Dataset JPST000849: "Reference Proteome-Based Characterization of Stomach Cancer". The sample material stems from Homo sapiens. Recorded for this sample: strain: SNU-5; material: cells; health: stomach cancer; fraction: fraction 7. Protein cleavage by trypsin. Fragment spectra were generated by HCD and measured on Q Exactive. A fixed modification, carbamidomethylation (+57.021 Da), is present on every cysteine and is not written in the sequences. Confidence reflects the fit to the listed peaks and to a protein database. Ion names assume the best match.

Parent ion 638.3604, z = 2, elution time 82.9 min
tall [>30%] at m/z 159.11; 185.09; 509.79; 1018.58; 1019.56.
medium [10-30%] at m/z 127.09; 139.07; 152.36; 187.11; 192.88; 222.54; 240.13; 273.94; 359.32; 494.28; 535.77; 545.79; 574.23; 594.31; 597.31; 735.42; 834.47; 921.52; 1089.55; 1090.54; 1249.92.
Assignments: 159.11: int(SV-CO); 185.09: int(PS); 187.11: int(SV); 240.13: b3-H2O; 494.28: y4; 509.79: y9^2+; 735.42: y6; 834.47: y7; 921.52: y8; 1018.58: y9
First choice: ASVPSVQIQGQR[Label:13C(6)]
Chance of being right: 0.90
Chemical formula: C47[13C]6H92N18O18 | Calculated mass: 1274.7038 Da | Precursor error: +1.9 ppm | Matched intensity: 56% | Cleavages seen: 5 of 11 | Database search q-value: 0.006 | Source protein: Transcriptional repressor p66-alpha (GATAD2A, Q86YP4) | Observed mass: 1274.706 Da | Stretches of unproven order: A1-V3, Q7-I8, Q9-R12